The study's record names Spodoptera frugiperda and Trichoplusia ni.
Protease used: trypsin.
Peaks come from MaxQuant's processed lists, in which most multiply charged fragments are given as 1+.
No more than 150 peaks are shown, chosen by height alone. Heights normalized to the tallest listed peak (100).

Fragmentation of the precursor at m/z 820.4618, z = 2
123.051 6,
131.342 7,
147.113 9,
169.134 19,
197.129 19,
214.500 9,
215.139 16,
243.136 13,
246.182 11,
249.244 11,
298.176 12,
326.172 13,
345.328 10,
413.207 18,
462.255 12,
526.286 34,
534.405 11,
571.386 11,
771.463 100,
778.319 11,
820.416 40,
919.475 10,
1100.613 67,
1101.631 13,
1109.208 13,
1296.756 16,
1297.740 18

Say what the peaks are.
147.113 y1, 246.182 y2, 462.255 y4, 771.463 y7, 1100.613 y10, 1296.756 y12, 243.136 b2, 326.172 b3-H2O, 215.139 a2, 169.134 int(PV-CO), 197.129 int(PV), 298.176 int(TPV), 413.207 int(PVSE), 526.286 int(PVSEI)

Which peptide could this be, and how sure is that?
* EITPVSEIPVITDVK (0.99)

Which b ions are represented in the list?
b2.

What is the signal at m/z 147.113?
m/z 147.113 is identified as y1, representing the last residue (K), charge 1+.